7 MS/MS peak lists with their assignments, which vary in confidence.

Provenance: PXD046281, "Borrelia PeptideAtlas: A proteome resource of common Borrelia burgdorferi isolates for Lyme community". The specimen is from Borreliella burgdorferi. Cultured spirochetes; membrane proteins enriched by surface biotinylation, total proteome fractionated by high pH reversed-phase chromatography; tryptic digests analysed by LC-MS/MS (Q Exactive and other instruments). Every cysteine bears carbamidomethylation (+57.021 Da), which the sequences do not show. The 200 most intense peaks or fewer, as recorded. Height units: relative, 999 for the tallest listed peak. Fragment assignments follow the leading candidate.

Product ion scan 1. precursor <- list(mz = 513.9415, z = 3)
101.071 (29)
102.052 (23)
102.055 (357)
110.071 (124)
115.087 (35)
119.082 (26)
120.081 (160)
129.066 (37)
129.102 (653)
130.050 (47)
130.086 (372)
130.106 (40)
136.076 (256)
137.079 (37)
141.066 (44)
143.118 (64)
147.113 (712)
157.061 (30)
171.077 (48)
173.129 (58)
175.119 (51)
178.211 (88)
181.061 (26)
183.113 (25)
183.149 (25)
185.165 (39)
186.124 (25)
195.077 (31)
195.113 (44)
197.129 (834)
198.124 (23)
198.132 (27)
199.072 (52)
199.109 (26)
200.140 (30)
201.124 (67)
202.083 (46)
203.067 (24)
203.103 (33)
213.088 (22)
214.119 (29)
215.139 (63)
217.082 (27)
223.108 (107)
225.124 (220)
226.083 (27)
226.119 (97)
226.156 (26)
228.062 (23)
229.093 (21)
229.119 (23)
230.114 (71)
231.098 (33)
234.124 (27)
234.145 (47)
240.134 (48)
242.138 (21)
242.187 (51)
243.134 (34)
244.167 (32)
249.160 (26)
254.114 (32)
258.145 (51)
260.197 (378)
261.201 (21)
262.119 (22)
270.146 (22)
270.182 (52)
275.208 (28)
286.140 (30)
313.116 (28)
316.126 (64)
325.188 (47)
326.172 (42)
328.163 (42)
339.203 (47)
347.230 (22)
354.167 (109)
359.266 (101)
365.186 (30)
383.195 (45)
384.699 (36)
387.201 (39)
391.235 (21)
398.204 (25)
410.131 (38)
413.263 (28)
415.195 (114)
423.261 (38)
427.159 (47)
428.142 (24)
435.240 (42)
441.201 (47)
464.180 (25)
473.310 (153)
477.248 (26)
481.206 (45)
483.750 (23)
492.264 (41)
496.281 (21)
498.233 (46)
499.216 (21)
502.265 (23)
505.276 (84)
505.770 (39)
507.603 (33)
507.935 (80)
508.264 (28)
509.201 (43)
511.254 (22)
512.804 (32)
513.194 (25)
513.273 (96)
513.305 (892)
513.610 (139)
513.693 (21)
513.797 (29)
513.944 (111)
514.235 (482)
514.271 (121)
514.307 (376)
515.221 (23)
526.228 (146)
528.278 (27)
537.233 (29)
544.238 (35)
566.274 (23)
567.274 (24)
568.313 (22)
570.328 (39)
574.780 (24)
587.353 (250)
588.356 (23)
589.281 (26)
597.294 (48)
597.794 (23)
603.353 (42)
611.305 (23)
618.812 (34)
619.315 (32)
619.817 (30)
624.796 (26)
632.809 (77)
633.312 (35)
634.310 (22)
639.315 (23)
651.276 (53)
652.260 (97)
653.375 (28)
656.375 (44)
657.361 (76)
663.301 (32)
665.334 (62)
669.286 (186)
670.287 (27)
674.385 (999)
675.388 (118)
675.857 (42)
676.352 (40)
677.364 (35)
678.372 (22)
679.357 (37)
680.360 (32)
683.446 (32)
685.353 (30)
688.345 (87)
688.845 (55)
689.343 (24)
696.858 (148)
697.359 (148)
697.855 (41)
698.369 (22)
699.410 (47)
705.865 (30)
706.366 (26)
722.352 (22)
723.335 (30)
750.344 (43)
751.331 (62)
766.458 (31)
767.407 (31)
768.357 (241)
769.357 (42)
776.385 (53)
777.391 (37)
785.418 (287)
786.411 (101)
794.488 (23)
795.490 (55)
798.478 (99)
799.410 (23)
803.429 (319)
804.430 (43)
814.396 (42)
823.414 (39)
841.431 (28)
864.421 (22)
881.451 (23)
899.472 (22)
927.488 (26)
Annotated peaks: -
Candidates: no confident match

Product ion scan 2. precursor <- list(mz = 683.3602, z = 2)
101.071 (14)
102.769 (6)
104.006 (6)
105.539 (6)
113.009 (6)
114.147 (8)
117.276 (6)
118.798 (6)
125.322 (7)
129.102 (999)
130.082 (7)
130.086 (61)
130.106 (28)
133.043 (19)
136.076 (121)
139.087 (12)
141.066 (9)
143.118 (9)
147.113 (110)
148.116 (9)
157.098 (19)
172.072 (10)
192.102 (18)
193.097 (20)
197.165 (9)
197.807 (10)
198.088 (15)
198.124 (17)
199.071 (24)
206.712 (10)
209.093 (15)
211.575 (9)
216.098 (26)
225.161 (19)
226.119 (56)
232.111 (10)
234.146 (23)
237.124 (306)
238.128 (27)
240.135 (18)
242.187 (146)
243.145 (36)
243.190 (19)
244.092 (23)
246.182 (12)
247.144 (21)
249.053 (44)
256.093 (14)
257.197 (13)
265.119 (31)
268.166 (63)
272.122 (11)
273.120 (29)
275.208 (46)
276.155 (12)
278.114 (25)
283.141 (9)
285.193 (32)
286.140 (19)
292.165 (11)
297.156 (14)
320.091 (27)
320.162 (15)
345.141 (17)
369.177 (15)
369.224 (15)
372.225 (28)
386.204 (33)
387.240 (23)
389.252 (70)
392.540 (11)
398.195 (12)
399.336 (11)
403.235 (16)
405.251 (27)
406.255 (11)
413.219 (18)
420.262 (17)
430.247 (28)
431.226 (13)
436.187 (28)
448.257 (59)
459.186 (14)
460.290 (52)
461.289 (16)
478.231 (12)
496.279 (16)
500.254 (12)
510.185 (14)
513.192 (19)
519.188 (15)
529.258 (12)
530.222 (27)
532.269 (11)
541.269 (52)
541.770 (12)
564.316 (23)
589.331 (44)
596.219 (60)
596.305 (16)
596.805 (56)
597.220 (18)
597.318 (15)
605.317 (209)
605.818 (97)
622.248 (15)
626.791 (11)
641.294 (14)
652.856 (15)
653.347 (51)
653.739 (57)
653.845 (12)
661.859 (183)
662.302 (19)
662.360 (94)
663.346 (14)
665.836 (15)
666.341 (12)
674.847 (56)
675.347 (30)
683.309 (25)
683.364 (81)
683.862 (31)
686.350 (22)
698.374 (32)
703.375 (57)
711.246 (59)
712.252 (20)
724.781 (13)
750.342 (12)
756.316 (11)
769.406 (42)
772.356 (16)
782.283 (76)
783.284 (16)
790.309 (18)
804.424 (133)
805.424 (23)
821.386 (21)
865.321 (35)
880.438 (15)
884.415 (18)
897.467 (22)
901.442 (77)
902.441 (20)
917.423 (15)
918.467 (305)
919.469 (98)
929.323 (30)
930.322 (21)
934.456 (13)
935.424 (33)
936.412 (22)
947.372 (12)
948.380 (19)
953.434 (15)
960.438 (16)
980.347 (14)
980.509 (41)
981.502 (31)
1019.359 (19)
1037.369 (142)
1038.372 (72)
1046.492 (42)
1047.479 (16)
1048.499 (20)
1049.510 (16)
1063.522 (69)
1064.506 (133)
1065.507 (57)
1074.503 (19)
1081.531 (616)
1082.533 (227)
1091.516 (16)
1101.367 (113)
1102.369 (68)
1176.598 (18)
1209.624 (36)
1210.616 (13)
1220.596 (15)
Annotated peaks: y1-H2O (129.102) | y1-NH3 (130.086) | y1-H2O iso1 (130.106) | immonium Y (136.076) | y1 (147.113) | y1 iso1 (148.116) | y2-H2O (257.197) | y2 (275.208) | int(TNE) (345.141) | y3-NH3 (372.225) | y3 (389.252) | int(NTNE) (459.186) | y4 (460.290) | y4 iso1 (461.289) | y9-H2O^2 (532.269) | y9^2 (541.269) | y9^2 iso1 (541.770) | y5 (589.331) | y10-H2O^2 (596.305) | y10-NH3^2 (596.805) | y10^2 (605.317) | y10^2 iso1 (605.818) | y6-NH3 (686.350) | y6 (703.375) | y7 (804.424) | y7 iso1 (805.424) | y8-NH3 (901.442) | y8-NH3 iso1 (902.441) | y8 (918.467) | y8 iso1 (919.469) | y9-H2O (1063.522) | y9-NH3 (1064.506) | y9-NH3 iso1 (1065.507) | y9 (1081.531) | y9 iso1 (1082.533) | y10 (1209.624) | y10 iso1 (1210.616)
Candidates: {"(+42.01)-LKYNTNEANKK as its M+1 isotope": "90%"}
Theoretical neutral mass: 1363.7096 Da | Intensity explained: 50%

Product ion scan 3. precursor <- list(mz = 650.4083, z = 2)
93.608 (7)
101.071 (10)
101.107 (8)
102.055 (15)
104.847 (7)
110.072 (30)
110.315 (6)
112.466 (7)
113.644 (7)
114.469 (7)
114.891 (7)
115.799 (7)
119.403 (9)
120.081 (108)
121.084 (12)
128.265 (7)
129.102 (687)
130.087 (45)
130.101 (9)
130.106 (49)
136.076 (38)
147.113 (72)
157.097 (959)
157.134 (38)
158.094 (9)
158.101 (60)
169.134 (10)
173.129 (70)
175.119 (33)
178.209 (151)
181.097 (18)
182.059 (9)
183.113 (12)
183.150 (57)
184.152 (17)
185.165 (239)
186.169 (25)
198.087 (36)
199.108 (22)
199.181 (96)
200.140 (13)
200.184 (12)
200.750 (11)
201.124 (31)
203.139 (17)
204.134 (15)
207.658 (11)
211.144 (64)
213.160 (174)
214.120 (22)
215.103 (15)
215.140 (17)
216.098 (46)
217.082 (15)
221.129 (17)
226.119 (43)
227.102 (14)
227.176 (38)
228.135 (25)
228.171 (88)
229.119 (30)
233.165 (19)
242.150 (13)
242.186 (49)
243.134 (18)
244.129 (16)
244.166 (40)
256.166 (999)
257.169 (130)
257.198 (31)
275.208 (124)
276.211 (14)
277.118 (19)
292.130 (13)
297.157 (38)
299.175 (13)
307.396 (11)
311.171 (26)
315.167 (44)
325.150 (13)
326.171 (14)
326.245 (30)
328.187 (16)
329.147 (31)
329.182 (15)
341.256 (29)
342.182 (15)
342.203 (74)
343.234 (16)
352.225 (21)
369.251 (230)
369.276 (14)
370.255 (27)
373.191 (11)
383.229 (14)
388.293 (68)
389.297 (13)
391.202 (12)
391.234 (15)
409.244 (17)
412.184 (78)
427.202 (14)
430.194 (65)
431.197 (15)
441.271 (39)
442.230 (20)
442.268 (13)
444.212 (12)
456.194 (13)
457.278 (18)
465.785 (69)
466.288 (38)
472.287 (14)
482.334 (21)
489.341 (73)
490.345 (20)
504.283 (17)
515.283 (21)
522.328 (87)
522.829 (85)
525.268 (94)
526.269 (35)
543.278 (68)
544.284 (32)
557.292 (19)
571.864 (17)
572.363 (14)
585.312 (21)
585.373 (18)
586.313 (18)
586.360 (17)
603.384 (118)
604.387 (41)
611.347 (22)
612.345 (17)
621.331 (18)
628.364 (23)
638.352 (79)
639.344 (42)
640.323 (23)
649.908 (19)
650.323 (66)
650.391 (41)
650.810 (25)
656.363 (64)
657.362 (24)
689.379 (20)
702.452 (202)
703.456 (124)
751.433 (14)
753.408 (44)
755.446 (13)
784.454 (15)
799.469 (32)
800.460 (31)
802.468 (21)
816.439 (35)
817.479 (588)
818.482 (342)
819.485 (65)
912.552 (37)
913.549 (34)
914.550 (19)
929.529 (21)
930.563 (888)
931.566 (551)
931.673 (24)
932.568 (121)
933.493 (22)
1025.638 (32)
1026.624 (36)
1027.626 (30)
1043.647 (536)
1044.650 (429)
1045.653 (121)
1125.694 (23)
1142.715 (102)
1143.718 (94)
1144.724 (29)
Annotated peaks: immonium K (101.107) | y1-H2O (129.102) | y1-NH3 (130.087) | y1-H2O iso1 (130.106) | y1 (147.113) | a2 (227.176) | y2-H2O (257.198) | y2 (275.208) | y2 iso1 (276.211) | int(VNT-H2O) (297.157) | int(NTL-H2O) (311.171) | int(VNT) (315.167) | int(VIL) (326.245) | int(LDV) (328.187) | int(DVN) (329.147) | int(NTL) (329.182) | int(ILD) (342.203) | int(TLK) (343.234) | y3 (388.293) | y3 iso1 (389.297) | y7^2 (409.244) | int(DVNT) (430.194) | int(DVNT) iso1 (431.197) | int(VILD) (441.271) | int(LDVN) (442.230) | int(VILD) iso1 (442.268) | int(NTLK) (457.278) | y8^2 (465.785) | y8^2 iso1 (466.288) | y4 (489.341) | y4 iso1 (490.345) | y9^2 (522.328) | y9^2 iso1 (522.829) | y10^2 (571.864) | y10^2 iso1 (572.363) | y5-H2O (585.373) | y5-NH3 (586.360) | y5 (603.384) | y5 iso1 (604.387) | y6 (702.452) | y6 iso1 (703.456) | y7-H2O (799.469) | y7-NH3 (800.460) | y7 (817.479) | y7 iso1 (818.482) | y7 iso2 (819.485) | y8-H2O (912.552) | y8-H2O iso1 (913.549) | y8-H2O iso2 (914.550) | y8 (930.563) | y8 iso1 (931.566) | y8 iso2 (932.568) | y9-H2O (1025.638) | y9-NH3 (1026.624) | y9-NH3 iso1 (1027.626) | y9 (1043.647) | y9 iso1 (1044.650) | y9 iso2 (1045.653) | y10-NH3 (1125.694) | y10 (1142.715) | y10 iso1 (1143.718) | y10 iso2 (1144.724)
Candidates: {"(+42.01)-LVILDVNTLKK as its M+2 isotope": "90%"}
Theoretical neutral mass: 1296.8017 Da | Intensity explained: 54%

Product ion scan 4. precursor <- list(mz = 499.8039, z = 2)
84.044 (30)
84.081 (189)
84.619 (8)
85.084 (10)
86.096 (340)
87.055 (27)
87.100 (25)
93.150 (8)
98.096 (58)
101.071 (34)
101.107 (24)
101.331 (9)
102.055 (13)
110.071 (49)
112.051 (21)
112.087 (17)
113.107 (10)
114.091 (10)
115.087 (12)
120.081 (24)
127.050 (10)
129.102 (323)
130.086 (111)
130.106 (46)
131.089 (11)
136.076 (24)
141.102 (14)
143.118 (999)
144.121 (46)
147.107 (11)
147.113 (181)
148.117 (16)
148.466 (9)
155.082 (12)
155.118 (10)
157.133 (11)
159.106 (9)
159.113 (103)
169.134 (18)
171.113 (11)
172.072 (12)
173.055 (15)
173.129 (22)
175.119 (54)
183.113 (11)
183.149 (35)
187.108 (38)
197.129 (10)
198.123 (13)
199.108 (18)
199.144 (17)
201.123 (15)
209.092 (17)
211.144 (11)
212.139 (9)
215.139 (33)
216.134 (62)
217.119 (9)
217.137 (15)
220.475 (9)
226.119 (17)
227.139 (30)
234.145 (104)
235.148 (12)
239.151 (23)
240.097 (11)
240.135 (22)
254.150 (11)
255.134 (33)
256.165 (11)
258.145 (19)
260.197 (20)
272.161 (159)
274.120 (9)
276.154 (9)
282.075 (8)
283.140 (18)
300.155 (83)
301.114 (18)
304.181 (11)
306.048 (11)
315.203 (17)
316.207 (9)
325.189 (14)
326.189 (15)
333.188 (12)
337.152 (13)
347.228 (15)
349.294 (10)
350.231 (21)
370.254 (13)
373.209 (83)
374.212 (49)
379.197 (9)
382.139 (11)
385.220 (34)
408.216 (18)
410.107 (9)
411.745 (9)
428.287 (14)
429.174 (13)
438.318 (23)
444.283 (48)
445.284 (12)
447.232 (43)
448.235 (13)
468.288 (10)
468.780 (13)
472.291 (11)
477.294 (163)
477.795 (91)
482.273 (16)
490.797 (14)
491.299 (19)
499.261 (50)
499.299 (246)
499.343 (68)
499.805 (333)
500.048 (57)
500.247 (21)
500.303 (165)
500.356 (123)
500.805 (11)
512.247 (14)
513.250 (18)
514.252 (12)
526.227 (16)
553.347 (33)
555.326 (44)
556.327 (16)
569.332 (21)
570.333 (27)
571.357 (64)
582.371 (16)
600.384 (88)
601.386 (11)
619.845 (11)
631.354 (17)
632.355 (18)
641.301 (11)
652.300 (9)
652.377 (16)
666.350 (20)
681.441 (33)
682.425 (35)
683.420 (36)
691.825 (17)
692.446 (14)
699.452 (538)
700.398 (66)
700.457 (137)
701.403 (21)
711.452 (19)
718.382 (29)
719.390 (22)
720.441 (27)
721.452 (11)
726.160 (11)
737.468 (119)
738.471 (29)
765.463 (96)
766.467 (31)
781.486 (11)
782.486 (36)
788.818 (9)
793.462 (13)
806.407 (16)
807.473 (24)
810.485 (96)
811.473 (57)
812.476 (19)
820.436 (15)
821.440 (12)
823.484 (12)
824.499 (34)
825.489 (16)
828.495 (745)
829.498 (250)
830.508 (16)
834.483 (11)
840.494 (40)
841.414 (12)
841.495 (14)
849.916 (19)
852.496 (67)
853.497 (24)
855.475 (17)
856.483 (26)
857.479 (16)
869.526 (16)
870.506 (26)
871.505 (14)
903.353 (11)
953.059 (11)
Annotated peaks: -
Candidates: no reliable match

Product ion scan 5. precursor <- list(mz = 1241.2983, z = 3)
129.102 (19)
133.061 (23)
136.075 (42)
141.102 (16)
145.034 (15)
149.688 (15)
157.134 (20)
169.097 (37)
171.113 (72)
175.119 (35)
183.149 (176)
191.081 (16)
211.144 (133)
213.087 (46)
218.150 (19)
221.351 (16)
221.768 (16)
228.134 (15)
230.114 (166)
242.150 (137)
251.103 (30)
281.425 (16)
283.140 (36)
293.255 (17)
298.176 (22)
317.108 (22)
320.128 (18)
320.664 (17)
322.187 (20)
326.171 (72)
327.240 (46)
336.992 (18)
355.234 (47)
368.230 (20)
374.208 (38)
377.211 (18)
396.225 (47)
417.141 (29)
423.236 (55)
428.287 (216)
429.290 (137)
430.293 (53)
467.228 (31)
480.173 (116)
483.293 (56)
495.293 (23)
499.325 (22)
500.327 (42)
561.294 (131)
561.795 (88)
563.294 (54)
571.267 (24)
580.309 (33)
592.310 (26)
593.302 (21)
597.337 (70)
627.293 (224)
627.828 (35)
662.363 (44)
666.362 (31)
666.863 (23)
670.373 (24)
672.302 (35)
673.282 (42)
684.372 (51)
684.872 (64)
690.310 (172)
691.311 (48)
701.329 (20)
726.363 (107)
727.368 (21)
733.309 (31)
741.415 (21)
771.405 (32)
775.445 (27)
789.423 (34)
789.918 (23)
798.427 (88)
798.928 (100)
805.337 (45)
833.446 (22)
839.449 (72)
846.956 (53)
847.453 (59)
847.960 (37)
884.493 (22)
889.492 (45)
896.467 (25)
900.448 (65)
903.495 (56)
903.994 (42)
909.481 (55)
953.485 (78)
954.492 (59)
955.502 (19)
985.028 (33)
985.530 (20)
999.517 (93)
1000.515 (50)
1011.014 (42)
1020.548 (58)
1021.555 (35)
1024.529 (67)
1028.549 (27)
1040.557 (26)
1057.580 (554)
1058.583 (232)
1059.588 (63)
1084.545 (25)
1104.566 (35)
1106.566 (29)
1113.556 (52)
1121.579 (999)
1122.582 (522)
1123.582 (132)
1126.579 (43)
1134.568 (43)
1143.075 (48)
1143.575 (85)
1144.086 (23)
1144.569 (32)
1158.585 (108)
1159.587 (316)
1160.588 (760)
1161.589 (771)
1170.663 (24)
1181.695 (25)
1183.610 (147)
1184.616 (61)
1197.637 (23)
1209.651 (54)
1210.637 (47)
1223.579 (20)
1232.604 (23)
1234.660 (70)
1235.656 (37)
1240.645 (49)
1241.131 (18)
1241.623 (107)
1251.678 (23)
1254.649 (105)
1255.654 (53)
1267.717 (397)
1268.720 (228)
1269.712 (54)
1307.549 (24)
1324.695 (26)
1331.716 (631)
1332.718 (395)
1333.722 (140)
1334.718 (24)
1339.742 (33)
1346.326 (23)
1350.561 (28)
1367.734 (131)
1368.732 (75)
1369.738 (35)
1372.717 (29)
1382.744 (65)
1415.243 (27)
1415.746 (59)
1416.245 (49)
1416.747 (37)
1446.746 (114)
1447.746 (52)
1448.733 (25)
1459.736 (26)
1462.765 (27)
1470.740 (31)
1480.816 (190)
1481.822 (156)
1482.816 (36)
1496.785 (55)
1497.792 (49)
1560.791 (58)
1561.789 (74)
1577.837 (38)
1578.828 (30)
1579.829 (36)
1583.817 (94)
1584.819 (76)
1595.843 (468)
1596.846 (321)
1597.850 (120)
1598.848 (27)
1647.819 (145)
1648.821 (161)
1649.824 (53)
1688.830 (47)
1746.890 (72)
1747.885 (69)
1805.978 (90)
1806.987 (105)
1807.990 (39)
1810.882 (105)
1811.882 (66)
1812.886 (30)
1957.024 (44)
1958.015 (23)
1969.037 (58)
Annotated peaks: immonium Y (136.075) | b2 (171.113) | y1 (175.119) | b3 (242.150) | int(PAN) (283.140) | int(SND) (317.108) | y2 (322.187) | int(IDP) (326.171) | a4 (327.240) | b4 (355.234) | int(PIY) (374.208) | int(IPAN) (396.225) | y3 (423.236) | int(YSND) (480.173) | b5 (483.293) | int(PANLV) (495.293) | y10^2 (561.294) | y10^2 iso1 (561.795) | y5-CH4SO (563.294) | b6-NH3 (580.309) | b6 (597.337) | y5 (627.293) | y6-CH4SO (662.363) | y12^2 (666.362) | y12^2 iso1 (666.863) | int(PIYSND) (690.310) | int(PIYSND) iso1 (691.311) | y6 (726.363) | y6 iso1 (727.368) | y7-CH4SO (775.445) | y7 (839.449) | y8-CH4SO (889.492) | y8 (953.485) | y8 iso1 (954.492) | y8 iso2 (955.502) | y18^2 (1011.014) | y9 (1024.529) | y10-CH4SO (1057.580) | y10-CH4SO iso1 (1058.583) | y10-CH4SO iso2 (1059.588) | y10 (1121.579) | y10 iso1 (1122.582) | y10 iso2 (1123.582) | y11-CH4SO (1170.663) | y11 (1234.660) | y11 iso1 (1235.656) | y12-CH4SO (1267.717) | y12-CH4SO iso1 (1268.720) | y12-CH4SO iso2 (1269.712) | y12 (1331.716) | y12 iso1 (1332.718) | y12 iso2 (1333.722) | y12 iso3 (1334.718) | y13-CH4SO (1382.744) | y13 (1446.746) | y13 iso1 (1447.746) | y13 iso2 (1448.733) | y14-CH4SO (1496.785) | y14-CH4SO iso1 (1497.792) | y14 (1560.791) | y14 iso1 (1561.789) | y15-CH4SO (1583.817) | y15-CH4SO iso1 (1584.819) | y15 (1647.819) | y15 iso1 (1648.821) | y15 iso2 (1649.824) | y16-CH4SO (1746.890) | y16-CH4SO iso1 (1747.885) | y16 (1810.882) | y16 iso1 (1811.882) | y16 iso2 (1812.886) | y18-CH4SO (1957.024) | y18-CH4SO iso1 (1958.015)
Candidates: {"VAALQNPDM(+15.99)K(+42.01)YAIIDPIYSNDPIPANLVGM(+15.99)TFR": "99%"}
Theoretical neutral mass: 3720.8532 Da | Intensity explained: 49%

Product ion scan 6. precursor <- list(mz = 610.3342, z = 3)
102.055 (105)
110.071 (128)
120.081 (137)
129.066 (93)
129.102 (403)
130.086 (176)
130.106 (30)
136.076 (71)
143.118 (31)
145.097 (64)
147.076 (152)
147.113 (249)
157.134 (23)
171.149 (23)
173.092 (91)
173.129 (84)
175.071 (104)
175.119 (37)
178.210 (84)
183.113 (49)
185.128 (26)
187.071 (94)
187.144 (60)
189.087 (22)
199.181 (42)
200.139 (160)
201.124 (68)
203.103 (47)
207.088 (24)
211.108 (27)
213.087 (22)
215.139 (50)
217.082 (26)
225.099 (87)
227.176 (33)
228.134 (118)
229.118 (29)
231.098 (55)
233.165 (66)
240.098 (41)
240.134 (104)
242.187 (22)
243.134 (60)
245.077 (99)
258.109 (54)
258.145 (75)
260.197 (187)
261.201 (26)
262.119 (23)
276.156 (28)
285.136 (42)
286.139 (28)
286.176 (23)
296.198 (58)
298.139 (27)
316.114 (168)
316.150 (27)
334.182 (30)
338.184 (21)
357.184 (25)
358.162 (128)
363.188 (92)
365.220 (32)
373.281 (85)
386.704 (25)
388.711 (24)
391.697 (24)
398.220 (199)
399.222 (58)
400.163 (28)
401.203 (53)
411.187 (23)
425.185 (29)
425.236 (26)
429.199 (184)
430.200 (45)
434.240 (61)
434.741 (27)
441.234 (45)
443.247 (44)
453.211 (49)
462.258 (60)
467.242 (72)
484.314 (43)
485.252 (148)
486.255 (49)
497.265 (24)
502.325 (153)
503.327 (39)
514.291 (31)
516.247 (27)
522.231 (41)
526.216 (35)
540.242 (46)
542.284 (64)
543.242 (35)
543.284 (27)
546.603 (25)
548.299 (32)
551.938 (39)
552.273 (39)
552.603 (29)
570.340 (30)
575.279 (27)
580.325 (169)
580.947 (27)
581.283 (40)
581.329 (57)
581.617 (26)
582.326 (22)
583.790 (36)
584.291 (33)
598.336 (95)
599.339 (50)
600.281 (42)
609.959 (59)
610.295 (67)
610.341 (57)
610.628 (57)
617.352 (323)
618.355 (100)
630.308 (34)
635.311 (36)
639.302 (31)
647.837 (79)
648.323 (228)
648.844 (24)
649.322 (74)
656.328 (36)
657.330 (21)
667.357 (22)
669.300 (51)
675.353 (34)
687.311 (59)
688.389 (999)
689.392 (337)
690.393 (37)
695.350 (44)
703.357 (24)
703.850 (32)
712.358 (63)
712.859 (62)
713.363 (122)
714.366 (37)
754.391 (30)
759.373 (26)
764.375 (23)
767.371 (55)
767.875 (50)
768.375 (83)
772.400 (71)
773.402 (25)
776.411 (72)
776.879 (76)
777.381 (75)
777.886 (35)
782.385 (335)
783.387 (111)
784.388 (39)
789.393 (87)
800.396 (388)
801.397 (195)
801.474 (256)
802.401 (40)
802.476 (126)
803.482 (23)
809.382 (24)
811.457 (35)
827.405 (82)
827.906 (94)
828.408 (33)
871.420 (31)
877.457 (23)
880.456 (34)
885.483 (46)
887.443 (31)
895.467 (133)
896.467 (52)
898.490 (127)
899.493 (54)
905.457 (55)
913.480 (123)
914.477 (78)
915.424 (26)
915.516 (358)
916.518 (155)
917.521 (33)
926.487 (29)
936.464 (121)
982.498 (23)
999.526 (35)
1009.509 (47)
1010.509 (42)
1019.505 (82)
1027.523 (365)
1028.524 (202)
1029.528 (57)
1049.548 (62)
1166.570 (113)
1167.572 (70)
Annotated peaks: immonium E (102.055) | immonium H (110.071) | immonium F (120.081) | y1-H2O (129.102) | y1-NH3 (130.086) | y1-H2O iso1 (130.106) | y1 (147.113) | int(IA-CO) (157.134) | int(SI-CO) (173.129) | int(SI-H2O) (183.113) | int(IA) (185.128) | int(AD) (187.071) | y3^2 (187.144) | int(LL-CO) (199.181) | int(LN-CO) (200.139) | int(SI) (201.124) | int(HS-H2O) (207.088) | int(EL-CO) (215.139) | int(DE-CO) (217.082) | int(HS) (225.099) | int(LL) (227.176) | int(LN) (228.134) | int(IN(+0.98)) (229.118) | a2 (233.165) | y2-H2O (242.187) | int(EL) (243.134) | int(DE) (245.077) | y2 (260.197) | y2 iso1 (261.201) | int(FH) (285.136) | int(SIN(+0.98)-H2O) (298.139) | int(ADE) (316.114) | int(SIN(+0.98)) (316.150) | int(HSI) (338.184) | b6^2 (357.184) | int(DEL) (358.162) | y3 (373.281) | b7-H2O^2 (391.697) | b3 (398.220) | b3 iso1 (399.222) | int(IADE) (429.199) | int(N(+0.98)SLN) (430.200) | int(HSIN(+0.98)) (453.211) | b4-H2O (467.242) | y4-H2O (484.314) | b4 (485.252) | b4 iso1 (486.255) | y4 (502.325) | y4 iso1 (503.327) | a5 (570.340) | b5-H2O (580.325) | b5-H2O iso1 (581.329) | b5-H2O iso2 (582.326) | b5 (598.336) | b5 iso1 (599.339) | y5 (617.352) | y5 iso1 (618.355) | y6 (688.389) | y6 iso1 (689.392) | y6 iso2 (690.393) | b6-H2O (695.350) | b6 (713.363) | b6 iso1 (714.366) | a7 (772.400) | a7 iso1 (773.402) | b7-H2O (782.385) | b7-H2O iso1 (783.387) | b7-H2O iso2 (784.388) | b7 (800.396) | b7 iso1 (801.397) | y7 (801.474) | b7 iso2 (802.401) | y7 iso1 (802.476) | y7 iso2 (803.482) | a8 (885.483) | b8-H2O (895.467) | b8-H2O iso1 (896.467) | y8-NH3 (898.490) | y8-NH3 iso1 (899.493) | b8 (913.480) | b8 iso1 (914.477) | y8 (915.516) | y8 iso1 (916.518) | y8 iso2 (917.521) | a9 (999.526) | b9-H2O (1009.509) | b9-H2O iso1 (1010.509) | b9 (1027.523) | b9 iso1 (1028.524) | b9 iso2 (1029.528)
Candidates: {"LFHSIN(+0.98)SLNIADELLK as its M+1 isotope": "99%"}
Theoretical neutral mass: 1826.9778 Da | Intensity explained: 65%

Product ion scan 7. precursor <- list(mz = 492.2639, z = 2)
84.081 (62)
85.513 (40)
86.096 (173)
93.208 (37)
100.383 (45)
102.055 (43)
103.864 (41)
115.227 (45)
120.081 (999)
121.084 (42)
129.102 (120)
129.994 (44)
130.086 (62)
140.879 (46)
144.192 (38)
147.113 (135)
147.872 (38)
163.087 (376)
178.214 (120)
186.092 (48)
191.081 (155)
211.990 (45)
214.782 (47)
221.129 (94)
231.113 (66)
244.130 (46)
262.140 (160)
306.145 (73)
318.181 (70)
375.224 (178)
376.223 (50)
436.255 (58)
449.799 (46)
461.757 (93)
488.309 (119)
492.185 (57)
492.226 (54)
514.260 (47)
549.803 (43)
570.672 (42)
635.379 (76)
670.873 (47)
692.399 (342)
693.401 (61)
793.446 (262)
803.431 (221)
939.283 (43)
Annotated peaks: immonium K-NH3 (84.081) | immonium L/I (86.096) | immonium F (120.081) | immonium F iso1 (121.084) | y1-H2O (129.102) | y1-NH3 (130.086) | y1 (147.113) | y2-H2O (244.130) | y2 (262.140) | int(TGF) (306.145) | int(GFL) (318.181) | y3 (375.224) | y3 iso1 (376.223) | y4 (488.309) | y5 (635.379) | y6 (692.399) | y6 iso1 (693.401) | y7 (793.446)
Candidates: {"(+42.01)-FTGFLLDK as its M+1 isotope": "90%"}
Theoretical neutral mass: 981.5171 Da | Intensity explained: 59%